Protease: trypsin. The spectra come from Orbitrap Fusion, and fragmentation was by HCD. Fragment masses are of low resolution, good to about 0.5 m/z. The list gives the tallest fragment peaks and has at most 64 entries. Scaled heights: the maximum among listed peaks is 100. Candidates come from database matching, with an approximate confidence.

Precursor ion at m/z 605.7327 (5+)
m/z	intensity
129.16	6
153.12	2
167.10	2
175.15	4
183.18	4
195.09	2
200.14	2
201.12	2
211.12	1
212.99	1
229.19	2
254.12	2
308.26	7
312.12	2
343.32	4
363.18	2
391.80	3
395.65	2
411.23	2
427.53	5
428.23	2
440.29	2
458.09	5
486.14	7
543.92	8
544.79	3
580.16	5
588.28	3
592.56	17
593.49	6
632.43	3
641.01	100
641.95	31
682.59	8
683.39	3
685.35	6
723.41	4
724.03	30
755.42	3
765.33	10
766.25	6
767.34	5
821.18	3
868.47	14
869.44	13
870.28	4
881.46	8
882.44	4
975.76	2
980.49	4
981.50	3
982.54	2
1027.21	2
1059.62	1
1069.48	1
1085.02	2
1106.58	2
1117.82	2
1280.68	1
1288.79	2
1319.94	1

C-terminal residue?
Residue: arginine (R).

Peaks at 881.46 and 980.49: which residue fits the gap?
Observed 99.03, residue mass 99.07, matched to valine (V).

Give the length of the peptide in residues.
Length: 28 residues.

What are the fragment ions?
175.15 (y1 +R) | 543.92 (y9++) | 592.56 (y10++ +P) | 641.01 (y11++ +P) | 755.42 (y13++ +ND) | 821.18 (y14++ +M) | 580.16 (y15+++ +P) | 682.59 (y18+++ +PPI) | 685.35 (b7) | 343.32 (b7++) | 391.80 (b8++ +P) | 881.46 (b9 +V) | 980.49 (b10 +V) | 183.18 (b2-NH3) | 765.33 (b8-NH3) | 766.25 (b8-NH3 isotope) | 882.44 (b9 isotope)

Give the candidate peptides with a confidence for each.
AKPSSVDPVVPPIPMNDPPPGFRDILLR
Confidence in the match: very high, 99%
Other contenders: none

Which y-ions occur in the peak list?
y1, y9, y10, y11, y13, y14, y15 and y18.